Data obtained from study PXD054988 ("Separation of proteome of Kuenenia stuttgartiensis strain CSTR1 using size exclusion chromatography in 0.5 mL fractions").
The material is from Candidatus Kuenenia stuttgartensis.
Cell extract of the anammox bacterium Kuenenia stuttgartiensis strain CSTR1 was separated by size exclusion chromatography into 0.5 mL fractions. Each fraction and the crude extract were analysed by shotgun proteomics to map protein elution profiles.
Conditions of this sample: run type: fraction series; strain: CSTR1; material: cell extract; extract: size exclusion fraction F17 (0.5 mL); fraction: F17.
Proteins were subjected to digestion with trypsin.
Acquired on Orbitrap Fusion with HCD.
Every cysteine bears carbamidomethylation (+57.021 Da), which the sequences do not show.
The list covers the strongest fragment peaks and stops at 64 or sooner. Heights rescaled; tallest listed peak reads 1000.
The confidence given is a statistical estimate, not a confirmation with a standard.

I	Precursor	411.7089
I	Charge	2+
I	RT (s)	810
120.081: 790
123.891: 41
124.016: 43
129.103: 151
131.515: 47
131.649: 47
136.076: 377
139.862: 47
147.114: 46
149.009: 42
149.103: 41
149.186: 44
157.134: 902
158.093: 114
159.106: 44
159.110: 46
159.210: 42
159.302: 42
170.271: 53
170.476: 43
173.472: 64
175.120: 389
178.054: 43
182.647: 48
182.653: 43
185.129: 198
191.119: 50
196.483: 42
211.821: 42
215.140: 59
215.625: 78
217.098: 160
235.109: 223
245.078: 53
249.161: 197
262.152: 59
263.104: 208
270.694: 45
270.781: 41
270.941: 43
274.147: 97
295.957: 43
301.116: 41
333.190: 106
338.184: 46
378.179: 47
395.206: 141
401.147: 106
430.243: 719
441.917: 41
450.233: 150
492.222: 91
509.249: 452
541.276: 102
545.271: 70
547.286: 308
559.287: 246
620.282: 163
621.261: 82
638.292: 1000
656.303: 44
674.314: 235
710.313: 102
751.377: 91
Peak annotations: y_1 +R at 175.12 | y_2 +Y at 338.18 | y_3 +G at 395.21 | y_4 +N at 509.25 | y_5 +E at 638.29 | y_6 +L at 751.38 | b_2 +AL at 185.13 | y_1-NH3 at 158.09 | y_3-NH3 at 378.18 | y_4-NH3 at 492.22 | y_5-H2O at 620.28 | y_5-NH3 at 621.26 | a_2 at 157.13 | internal-ENG at 301.12 | imm Y at 136.08
Putative peptide: ALENGYR (near certain)
PTMs: none
Formula: C35H55N11O12
Calculated monoisotopic mass: 821.4032 Da
Precursor mass error: +0.1 ppm
From protein: 3-isopropylmalate dehydrogenase (leuB, Q1Q7G3)
Organism: Kuenenia stuttgartiensis
Residues whose order the peaks leave open: none